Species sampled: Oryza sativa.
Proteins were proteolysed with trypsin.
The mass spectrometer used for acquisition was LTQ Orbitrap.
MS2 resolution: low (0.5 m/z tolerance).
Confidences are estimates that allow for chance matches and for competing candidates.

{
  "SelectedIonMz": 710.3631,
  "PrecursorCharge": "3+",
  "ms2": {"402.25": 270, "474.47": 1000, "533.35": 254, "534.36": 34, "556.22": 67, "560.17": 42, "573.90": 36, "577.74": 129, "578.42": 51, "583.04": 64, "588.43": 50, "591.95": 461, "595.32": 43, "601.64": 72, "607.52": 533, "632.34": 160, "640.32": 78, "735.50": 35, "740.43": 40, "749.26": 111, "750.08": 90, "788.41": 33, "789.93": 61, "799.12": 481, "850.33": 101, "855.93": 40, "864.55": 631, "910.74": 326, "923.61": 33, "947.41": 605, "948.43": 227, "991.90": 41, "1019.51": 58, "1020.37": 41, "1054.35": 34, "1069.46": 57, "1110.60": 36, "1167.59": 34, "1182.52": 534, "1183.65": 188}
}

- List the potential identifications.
  KAFAGIAESSGYPFAVMPSAK
P(correct): 99%
Other candidates: none close

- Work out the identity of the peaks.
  {"y4": 402.25, "y5 +M": 533.35, "y6 +V": 632.34, "y8 +FA": 850.33, "y9 +P": 947.41, "y9^2+": 474.47, "y10 +Y": 1110.60, "y11 +G": 1167.59, "b6": 588.43, "b8 +AE": 788.41, "b11 +SSG": 1019.51, "b12 +Y": 1182.52, "b12^2+": 591.95, "b13^2+ +P": 640.32, "b15^2+ +FA": 749.26, "b16^2+ +V": 799.12, "b17^2+ +M": 864.55, "b15-H2O^2+": 740.43, "b16-H2O^2+": 789.93, "y5 isotope": 534.36, "y9 isotope": 948.43, "b11 isotope": 1020.37, "b12 isotope": 1183.65}